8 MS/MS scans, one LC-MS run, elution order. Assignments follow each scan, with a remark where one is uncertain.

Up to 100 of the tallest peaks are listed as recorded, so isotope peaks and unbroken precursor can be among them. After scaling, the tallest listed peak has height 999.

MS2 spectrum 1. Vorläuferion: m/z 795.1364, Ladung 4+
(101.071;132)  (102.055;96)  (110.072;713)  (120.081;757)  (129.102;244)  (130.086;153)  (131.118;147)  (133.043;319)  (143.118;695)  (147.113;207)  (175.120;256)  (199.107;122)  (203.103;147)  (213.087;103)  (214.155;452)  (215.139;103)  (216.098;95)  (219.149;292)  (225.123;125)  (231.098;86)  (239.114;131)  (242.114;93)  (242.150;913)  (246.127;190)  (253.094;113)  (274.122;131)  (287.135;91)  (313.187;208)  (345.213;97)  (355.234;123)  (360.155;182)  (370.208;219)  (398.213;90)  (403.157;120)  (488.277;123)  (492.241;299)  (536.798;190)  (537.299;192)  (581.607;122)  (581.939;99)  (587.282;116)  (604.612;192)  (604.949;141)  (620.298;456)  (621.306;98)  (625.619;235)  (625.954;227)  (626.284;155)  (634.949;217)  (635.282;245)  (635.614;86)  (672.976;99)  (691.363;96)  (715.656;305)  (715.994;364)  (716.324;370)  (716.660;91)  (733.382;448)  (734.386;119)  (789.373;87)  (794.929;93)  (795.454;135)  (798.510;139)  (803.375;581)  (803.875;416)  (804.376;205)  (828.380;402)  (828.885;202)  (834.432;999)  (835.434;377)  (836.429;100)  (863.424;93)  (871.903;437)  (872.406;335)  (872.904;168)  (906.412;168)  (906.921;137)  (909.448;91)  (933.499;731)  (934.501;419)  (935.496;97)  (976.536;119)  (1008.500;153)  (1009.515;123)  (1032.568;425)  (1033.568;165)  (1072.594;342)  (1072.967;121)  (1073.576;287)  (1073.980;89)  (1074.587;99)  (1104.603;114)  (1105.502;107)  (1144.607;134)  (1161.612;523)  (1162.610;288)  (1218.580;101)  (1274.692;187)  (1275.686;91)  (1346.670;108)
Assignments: 175.120: y1, 492.241: y4, 620.298: y5, 733.382: y6, 834.432: y7, 933.499: y8, 1032.568: y9, 1161.612: y10, 1274.692: y11, 803.375: b13^2, 871.903: b14^2, 581.607: b14^3, 634.949: b15^3, 715.656: b17^3, 287.135: y2-NH3, 101.071: imm(Q), 102.055: imm(E), 110.072: imm(H), 133.043: imm(C(cam)), 581.939: b14^3 isotope, 621.306: y5 isotope, 635.282: b15^3 isotope, 635.614: b15^3 2nd isotope, 715.994: b17^3 isotope, 716.324: b17^3 2nd isotope, 716.660: b17^3 3rd isotope, 734.386: y6 isotope, 803.875: b13^2 isotope, 804.376: b13^2 2nd isotope, 835.434: y7 isotope, 872.406: b14^2 isotope, 872.904: b14^2 2nd isotope, 934.501: y8 isotope, 935.496: y8 2nd isotope, 1033.568: y9 isotope, 1162.610: y10 isotope, 1275.686: y11 isotope
Putative IDs:
1) GREQSLQC[Carbamidomethyl]RYPTEHC[Carbamidomethyl]IEVVTLQSTER with an M+1 precursor (0.90)
Modifications: carbamidomethylation on C8 and carbamidomethylation on C15 | Matched intensity: 49% | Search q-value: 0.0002

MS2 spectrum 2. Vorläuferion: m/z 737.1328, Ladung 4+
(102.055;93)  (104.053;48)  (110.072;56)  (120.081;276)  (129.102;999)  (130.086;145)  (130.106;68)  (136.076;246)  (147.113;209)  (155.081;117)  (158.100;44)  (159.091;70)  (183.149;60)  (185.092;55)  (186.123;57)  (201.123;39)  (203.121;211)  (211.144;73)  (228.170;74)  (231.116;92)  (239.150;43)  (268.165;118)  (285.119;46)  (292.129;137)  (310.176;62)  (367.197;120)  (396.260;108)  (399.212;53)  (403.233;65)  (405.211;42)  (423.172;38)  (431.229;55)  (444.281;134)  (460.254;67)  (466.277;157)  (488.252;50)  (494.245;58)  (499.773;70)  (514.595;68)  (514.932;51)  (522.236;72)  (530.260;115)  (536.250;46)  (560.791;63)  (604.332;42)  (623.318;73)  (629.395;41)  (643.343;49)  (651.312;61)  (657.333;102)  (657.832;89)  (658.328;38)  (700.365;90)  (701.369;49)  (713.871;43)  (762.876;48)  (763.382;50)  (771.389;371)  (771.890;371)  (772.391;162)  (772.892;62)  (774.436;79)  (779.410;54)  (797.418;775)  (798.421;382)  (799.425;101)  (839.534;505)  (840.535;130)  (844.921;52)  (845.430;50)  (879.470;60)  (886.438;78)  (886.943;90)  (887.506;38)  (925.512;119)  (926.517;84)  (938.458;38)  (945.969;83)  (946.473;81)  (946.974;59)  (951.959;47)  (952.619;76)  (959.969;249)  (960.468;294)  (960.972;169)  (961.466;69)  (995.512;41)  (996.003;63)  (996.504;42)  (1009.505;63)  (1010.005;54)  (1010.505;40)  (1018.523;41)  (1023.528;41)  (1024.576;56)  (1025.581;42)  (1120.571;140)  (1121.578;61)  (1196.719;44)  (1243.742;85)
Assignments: 147.113: y1, 310.176: y2, 367.197: y3, 530.260: y4, 643.343: y5, 700.365: y6, 797.418: y7, 399.212: y7^2, 925.512: y8, 1024.576: y9, 499.773: b9^2, 657.333: b11^2, 713.871: b12^2, 771.389: b13^2, 514.595: b13^3, 844.921: b14^2, 959.969: b16^2, 1009.505: b17^2, 129.102: y1-H2O, 130.086: y1-NH3, 239.150: b2-NH3, 120.081: b2-NH3^2, 762.876: b13-NH3^2, 886.438: b15-H2O^2, 155.081: int(PG), 228.170: int(VK), 268.165: int(PGL), 396.260: int(KPGL), 431.229: int(PGLY), 488.252: int(PGLYG), 651.312: int(PGLYGY), 102.055: imm(E), 110.072: imm(H), 136.076: imm(Y), 159.091: imm(W), 130.106: y1-H2O isotope, 514.932: b13^3 isotope, 657.832: b11^2 isotope, 658.328: b11^2 2nd isotope, 701.369: y6 isotope, 763.382: b13-NH3^2 isotope, 771.890: b13^2 isotope, 772.391: b13^2 2nd isotope, 772.892: b13^2 3rd isotope, 798.421: y7 isotope, 799.425: y7 2nd isotope, 886.943: b15-H2O^2 isotope, 926.517: y8 isotope, 960.468: b16^2 isotope, 960.972: b16^2 2nd isotope, 961.466: b16^2 3rd isotope, 1010.005: b17^2 isotope, 1010.505: b17^2 2nd isotope, 1025.581: y9 isotope
Putative IDs:
1) VRGHRPGTHWEIDFTEVKPGLYGYK with an M+3 precursor (0.99)
Modifications: none | Matched intensity: 68% | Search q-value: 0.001

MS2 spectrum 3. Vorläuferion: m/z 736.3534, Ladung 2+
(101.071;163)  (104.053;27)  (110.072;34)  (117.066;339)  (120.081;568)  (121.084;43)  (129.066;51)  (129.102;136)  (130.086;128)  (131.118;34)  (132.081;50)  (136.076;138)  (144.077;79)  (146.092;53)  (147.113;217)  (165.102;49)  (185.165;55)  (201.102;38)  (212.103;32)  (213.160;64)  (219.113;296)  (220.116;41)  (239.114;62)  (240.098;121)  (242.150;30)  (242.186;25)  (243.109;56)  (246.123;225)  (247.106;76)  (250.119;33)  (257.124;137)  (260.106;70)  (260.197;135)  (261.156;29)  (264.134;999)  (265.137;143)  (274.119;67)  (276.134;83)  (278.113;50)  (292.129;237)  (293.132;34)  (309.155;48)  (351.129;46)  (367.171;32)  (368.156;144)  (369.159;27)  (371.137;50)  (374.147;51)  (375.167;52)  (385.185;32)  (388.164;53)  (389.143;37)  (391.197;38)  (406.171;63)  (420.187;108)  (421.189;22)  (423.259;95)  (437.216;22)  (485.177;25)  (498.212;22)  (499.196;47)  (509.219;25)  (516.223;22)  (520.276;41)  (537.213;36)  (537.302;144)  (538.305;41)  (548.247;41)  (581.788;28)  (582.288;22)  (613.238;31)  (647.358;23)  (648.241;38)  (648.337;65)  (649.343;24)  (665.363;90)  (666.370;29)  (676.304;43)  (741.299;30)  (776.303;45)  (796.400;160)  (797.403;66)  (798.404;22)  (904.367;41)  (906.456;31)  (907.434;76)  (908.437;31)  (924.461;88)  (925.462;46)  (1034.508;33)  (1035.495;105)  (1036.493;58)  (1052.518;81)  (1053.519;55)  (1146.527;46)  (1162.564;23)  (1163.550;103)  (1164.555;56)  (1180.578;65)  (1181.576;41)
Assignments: 147.113: y1, 260.197: y2, 423.259: y3, 537.302: y4, 665.363: y5, 796.400: y6, 924.461: y7, 1052.518: y8, 1180.578: y9, 292.129: b2, 420.187: b3, 548.247: b4, 676.304: b5, 129.102: y1-H2O, 130.086: y1-NH3, 242.186: y2-H2O, 520.276: y4-NH3, 648.337: y5-NH3, 907.434: y7-NH3, 1035.495: y8-NH3, 1163.550: y9-NH3, 274.119: b2-H2O, 117.066: a1, 264.134: a2, 243.109: int(QN), 250.119: int(NY-CO), 257.124: int(QQ), 260.106: int(QM), 276.134: int(FQ), 278.113: int(NY), 374.147: int(MQN), 385.185: int(QQQ), 388.164: int(QQM), 391.197: int(NYL), 406.171: int(QNY), 516.223: int(QQQM), 537.213: int(MQNY), 101.071: imm(Q), 104.053: imm(M), 120.081: imm(F), 136.076: imm(Y), 121.084: imm(F) isotope, 265.137: a2 isotope, 293.132: b2 isotope, 421.189: b3 isotope, 538.305: y4 isotope, 649.343: y5-NH3 isotope, 666.370: y5 isotope, 797.403: y6 isotope, 798.404: y6 2nd isotope, 908.437: y7-NH3 isotope, 925.462: y7 isotope, 1036.493: y8-NH3 isotope, 1053.519: y8 isotope, 1164.555: y9-NH3 isotope, 1181.576: y9 isotope
Putative IDs:
1) [Carbamidomethyl]-SFQQQMQNYLK (0.70)

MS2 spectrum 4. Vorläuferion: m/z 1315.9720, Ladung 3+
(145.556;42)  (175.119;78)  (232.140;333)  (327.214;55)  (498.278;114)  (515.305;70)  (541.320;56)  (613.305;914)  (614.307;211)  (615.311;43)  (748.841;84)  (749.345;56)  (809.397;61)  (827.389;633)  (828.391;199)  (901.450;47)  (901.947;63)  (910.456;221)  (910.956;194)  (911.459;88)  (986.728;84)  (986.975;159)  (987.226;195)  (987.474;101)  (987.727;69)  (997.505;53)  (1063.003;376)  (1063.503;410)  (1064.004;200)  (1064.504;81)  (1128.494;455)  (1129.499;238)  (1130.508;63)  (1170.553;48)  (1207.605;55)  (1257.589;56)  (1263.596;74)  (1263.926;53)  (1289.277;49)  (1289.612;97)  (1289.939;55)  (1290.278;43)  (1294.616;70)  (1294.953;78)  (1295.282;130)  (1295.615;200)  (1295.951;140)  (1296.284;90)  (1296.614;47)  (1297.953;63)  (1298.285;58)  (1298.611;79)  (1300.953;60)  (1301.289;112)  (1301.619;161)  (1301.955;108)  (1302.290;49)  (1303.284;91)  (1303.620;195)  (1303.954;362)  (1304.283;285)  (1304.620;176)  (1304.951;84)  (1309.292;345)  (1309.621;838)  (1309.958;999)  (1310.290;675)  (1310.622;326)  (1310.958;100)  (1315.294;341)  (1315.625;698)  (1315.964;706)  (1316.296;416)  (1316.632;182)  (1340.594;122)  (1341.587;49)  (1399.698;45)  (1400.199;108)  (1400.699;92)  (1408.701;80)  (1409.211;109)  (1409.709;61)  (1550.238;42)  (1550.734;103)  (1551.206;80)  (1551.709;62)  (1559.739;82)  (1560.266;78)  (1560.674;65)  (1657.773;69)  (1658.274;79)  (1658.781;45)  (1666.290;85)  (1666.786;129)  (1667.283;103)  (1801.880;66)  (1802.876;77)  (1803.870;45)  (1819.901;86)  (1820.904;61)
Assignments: 175.119: y1, 232.140: y2, 827.389: y7, 1128.494: y9, 748.841: y12^2, 1063.003: y18^2, 1559.739: y27^2, 1666.290: y29^2, 327.214: b3, 498.278: b5, 613.305: b6, 1819.901: b17, 910.456: b17^2, 1408.701: b26^2, 1657.773: y29-NH3^2, 809.397: b8-NH3, 1801.880: b17-H2O, 901.450: b17-H2O^2, 901.947: b17-NH3^2, 1399.698: b26-H2O^2, 1400.199: b26-NH3^2, 1550.238: b28-H2O^2, 1550.734: b28-NH3^2, 1309.292: precursor-H2O^3, 1315.294: precursor^3, 614.307: b6 isotope, 615.311: b6 2nd isotope, 749.345: y12^2 isotope, 828.391: y7 isotope, 910.956: b17^2 isotope, 911.459: b17^2 2nd isotope, 1063.503: y18^2 isotope, 1064.004: y18^2 2nd isotope, 1064.504: y18^2 3rd isotope, 1129.499: y9 isotope, 1130.508: y9 2nd isotope, 1309.621: precursor-H2O^3 isotope, 1309.958: precursor-H2O^3 2nd isotope, 1310.290: precursor-H2O^3 3rd isotope, 1315.625: precursor^3 isotope, 1315.964: precursor^3 2nd isotope, 1316.296: precursor^3 3rd isotope, 1400.699: b26-NH3^2 isotope, 1409.211: b26^2 isotope, 1409.709: b26^2 2nd isotope, 1658.274: y29-NH3^2 isotope, 1658.781: y29-NH3^2 2nd isotope, 1666.786: y29^2 isotope, 1667.283: y29^2 2nd isotope, 1802.876: b17-H2O isotope, 1803.870: b17-H2O 2nd isotope, 1820.904: b17 isotope
Putative IDs:
1) AVRGNDGRPTQLPNEVN[Deamidated]AAFPLERPDWDYTTTEGR with an M+2 precursor (0.90)
Modifications: deamidation on N17 | Matched intensity: 70%

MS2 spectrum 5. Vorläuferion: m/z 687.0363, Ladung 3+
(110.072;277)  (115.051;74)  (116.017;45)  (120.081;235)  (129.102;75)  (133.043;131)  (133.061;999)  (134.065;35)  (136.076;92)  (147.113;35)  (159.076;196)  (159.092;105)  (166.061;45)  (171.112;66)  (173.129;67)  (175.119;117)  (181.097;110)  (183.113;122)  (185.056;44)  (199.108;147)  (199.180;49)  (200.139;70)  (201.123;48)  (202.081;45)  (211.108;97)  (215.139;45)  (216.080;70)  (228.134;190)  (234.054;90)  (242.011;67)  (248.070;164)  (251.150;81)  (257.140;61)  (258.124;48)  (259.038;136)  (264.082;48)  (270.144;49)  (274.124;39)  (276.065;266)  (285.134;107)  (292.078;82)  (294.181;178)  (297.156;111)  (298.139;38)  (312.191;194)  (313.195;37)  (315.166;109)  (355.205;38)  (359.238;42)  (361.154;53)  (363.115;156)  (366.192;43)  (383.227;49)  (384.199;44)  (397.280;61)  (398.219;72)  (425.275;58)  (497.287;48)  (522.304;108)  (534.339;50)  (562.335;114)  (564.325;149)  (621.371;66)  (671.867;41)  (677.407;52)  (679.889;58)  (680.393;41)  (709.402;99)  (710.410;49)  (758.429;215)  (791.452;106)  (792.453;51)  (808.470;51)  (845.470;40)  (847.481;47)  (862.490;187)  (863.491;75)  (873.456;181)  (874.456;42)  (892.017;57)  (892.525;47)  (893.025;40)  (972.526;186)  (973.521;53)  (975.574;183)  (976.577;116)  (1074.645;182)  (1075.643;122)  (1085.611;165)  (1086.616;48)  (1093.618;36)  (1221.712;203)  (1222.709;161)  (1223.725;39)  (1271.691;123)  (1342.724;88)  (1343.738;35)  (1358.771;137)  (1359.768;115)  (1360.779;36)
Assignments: 147.113: y1, 564.325: y4, 677.407: y5, 791.452: y6, 862.490: y7, 975.574: y8, 1074.645: y9, 1221.712: y10, 1358.771: y11, 679.889: y11^2, 892.017: y15^2, 276.065: b2, 129.102: y1-H2O, 845.470: y7-NH3, 248.070: a2, 294.181: int(PTI-H2O), 312.191: int(PTI), 398.219: int(IHF), 425.275: int(PTII), 497.287: int(IHFV), 562.335: int(PTIIH), 709.402: int(PTIIHF), 110.072: imm(H), 120.081: imm(F), 133.043: imm(C(cam)), 313.195: int(PTI) isotope, 680.393: y11^2 isotope, 710.410: int(PTIIHF) isotope, 792.453: y6 isotope, 863.491: y7 isotope, 892.525: y15^2 isotope, 893.025: y15^2 2nd isotope, 976.577: y8 isotope, 1075.643: y9 isotope, 1222.709: y10 isotope, 1359.768: y11 isotope, 1360.779: y11 2nd isotope
Putative IDs:
1) DC[Carbamidomethyl]PTIIHFVLANINFRK with an M+1 precursor (0.99)
Modifications: carbamidomethylation on C2 | Matched intensity: 41% | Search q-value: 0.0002

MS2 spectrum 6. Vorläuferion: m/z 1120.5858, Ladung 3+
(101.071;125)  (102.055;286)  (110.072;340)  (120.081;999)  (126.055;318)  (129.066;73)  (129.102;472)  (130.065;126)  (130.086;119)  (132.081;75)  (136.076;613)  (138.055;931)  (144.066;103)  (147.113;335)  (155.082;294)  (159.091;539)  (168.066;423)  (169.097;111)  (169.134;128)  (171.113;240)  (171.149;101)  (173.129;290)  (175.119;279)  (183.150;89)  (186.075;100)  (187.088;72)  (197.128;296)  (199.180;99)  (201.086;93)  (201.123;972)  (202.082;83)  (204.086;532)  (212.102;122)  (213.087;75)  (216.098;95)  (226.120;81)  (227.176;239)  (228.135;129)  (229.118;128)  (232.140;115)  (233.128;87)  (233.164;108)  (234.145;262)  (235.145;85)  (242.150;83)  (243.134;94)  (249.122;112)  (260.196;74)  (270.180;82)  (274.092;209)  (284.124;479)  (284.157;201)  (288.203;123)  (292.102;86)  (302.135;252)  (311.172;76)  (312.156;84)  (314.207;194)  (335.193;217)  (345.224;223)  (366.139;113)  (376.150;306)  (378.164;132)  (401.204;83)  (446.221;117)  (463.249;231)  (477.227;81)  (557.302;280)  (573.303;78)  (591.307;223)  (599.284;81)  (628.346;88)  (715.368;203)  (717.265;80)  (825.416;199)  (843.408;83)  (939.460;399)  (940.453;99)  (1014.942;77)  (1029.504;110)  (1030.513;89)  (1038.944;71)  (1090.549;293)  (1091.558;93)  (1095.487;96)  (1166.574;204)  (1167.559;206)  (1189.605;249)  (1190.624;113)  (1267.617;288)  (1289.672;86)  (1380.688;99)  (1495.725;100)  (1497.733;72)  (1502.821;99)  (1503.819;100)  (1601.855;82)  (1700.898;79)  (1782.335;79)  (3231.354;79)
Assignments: 147.113: y1, 234.145: y2, 335.193: y3, 463.249: y4, 591.307: y5, 825.416: y7, 939.460: y8, 1166.574: y10, 1267.617: y11, 1495.725: y13, 201.123: b2, 314.207: b3, 1502.821: b14, 129.102: y1-H2O, 130.086: y1-NH3, 159.091: y3-H2O^2, 446.221: y4-NH3, 573.303: y5-H2O, 173.129: a2, 270.180: int(VAV), 378.164: int(VYD), 101.071: imm(Q), 120.081: imm(F), 136.076: imm(Y), 235.145: y2 isotope, 1503.819: b14 isotope
Putative IDs:
1) SLIPSYIRDSTVAVVVYDITNLNSFQQTSK with an M+1 precursor (0.90)
Modifications: none | Matched intensity: 39% | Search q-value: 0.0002

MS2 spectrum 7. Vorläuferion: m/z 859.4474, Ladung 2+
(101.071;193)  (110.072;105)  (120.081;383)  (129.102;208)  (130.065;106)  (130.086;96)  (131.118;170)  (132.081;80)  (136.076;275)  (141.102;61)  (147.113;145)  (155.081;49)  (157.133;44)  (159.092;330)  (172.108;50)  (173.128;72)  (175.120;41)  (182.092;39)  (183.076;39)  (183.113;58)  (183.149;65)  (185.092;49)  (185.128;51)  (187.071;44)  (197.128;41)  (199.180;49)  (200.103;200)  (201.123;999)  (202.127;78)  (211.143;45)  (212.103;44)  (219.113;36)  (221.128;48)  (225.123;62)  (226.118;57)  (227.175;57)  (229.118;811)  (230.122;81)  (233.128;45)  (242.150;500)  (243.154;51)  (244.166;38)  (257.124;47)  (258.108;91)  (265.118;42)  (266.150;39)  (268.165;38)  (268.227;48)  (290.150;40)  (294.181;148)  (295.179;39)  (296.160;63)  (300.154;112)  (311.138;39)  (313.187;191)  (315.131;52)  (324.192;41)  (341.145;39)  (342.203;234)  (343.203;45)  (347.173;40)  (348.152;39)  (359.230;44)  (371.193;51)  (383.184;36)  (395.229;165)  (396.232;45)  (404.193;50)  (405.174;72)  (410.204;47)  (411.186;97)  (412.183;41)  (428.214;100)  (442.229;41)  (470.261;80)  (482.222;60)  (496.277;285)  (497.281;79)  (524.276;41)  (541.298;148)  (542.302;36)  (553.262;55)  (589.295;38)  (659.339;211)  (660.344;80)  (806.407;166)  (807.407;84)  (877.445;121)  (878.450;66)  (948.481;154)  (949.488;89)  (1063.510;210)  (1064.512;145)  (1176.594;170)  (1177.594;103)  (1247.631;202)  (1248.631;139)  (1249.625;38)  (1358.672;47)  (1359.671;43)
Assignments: 147.113: y1, 294.181: y2, 395.229: y3, 496.277: y4, 659.339: y5, 806.407: y6, 877.445: y7, 948.481: y8, 1063.510: y9, 1176.594: y10, 1247.631: y11, 229.118: b2, 342.203: b3, 470.261: b4, 541.298: b5, 129.102: y1-H2O, 130.086: y1-NH3, 1358.672: y12-NH3, 324.192: b3-H2O, 524.276: b5-NH3, 201.123: a2, 157.133: int(AL-CO), 172.108: int(QA-CO), 185.128: int(AL), 187.071: int(DA), 199.180: int(IL-CO), 200.103: int(QA), 219.113: int(AF), 227.175: int(IL), 242.150: int(LQ), 258.108: int(DAA), 265.118: int(YT), 290.150: int(AAF), 300.154: int(ALD), 311.138: int(FY), 313.187: int(LQA), 371.193: int(ALDA), 405.174: int(DAAF), 412.183: int(FYT), 428.214: int(QALD), 101.071: imm(Q), 120.081: imm(F), 136.076: imm(Y), 202.127: a2 isotope, 230.122: b2 isotope, 243.154: int(LQ) isotope, 343.203: b3 isotope, 396.232: y3 isotope, 497.281: y4 isotope, 542.302: b5 isotope, 660.344: y5 isotope, 807.407: y6 isotope, 878.450: y7 isotope, 949.488: y8 isotope, 1064.512: y9 isotope, 1177.594: y10 isotope, 1248.631: y11 isotope, 1249.625: y11 2nd isotope, 1359.671: y12-NH3 isotope
Putative IDs:
1) DILQALDAAFYTTFK with an M+1 precursor (0.99)
Modifications: none | Matched intensity: 77% | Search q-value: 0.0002

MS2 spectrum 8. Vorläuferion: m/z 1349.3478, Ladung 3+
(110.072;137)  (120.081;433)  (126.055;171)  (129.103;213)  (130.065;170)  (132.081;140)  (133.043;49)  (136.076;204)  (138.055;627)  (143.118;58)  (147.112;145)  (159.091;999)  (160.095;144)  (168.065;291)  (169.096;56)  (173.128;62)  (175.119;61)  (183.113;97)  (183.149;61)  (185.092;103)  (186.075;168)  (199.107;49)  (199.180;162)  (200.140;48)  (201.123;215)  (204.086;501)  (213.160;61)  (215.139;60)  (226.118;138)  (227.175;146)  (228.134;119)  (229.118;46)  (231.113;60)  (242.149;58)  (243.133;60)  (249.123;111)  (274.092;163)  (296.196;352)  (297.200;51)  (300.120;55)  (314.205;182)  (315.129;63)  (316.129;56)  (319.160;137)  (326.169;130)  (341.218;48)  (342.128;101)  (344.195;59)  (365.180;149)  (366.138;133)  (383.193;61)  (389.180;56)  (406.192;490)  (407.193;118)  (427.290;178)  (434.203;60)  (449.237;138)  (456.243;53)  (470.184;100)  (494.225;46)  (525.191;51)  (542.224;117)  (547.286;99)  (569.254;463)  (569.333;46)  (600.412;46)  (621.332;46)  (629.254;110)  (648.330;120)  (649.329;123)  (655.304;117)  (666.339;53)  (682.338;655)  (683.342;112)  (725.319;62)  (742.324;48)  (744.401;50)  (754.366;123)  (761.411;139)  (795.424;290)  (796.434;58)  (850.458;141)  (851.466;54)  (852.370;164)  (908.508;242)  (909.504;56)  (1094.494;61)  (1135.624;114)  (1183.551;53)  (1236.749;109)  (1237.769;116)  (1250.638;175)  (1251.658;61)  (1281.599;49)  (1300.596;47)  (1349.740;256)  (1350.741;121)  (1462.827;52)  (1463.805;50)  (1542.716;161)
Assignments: 147.112: y1, 319.160: y3, 406.192: y4, 569.254: y5, 682.338: y6, 795.424: y7, 908.508: y8, 1135.624: y10, 1462.827: y13, 249.123: b2, 449.237: b4, 1300.596: b12, 1542.716: b14, 129.103: y1-H2O, 231.113: b2-H2O, 344.195: b3-H2O, 296.196: int(LIS-H2O), 300.120: int(PSD), 314.205: int(LIS), 326.169: int(PLD), 341.218: int(QIV), 342.128: int(PED), 383.193: int(GPLD), 456.243: int(QIVD), 470.184: int(PEDQ), 655.304: int(PSDNQI), 120.081: imm(F), 136.076: imm(Y), 159.091: imm(W), 160.095: imm(W) isotope, 297.200: int(LIS-H2O) isotope, 407.193: y4 isotope, 683.342: y6 isotope, 796.434: y7 isotope, 909.504: y8 isotope
Putative IDs:
1) FTLSPEDQGPLDIEWLISPSDNQIVDQVIILYSGDK with an M+1 precursor (0.80)
2) FTLSPEDQGPLDIEWLISPSDN[Deamidated]QIVDQVIILYSGDK (0.05)

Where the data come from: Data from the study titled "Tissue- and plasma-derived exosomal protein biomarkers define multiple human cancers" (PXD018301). Organisms in this study: Homo sapiens and Mus musculus. Enzyme used for proteolysis: trypsin. Frag. method: HCD.